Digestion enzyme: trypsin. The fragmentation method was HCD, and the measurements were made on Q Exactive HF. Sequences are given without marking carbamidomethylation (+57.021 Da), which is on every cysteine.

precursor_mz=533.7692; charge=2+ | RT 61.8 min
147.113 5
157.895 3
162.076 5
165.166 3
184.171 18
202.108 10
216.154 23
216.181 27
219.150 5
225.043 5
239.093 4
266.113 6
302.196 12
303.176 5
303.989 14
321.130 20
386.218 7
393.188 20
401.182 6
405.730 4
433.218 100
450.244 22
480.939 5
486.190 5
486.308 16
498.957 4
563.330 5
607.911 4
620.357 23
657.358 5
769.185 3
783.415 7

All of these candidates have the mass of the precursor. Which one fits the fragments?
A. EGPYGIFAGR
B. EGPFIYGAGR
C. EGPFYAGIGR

A, peptide EGPYGIFAGR. Match counts for b and y ions: 5 for A, 2 for B and 1 for C.

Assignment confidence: 99%
Fragment ions: 303.176 y3 +AGR, 450.244 y4 +F, 563.330 y5 +I, 620.357 y6 +G, 783.415 y7 +Y, 433.218 y4-NH3, 266.113 b3-H2O, 486.190 b5-H2O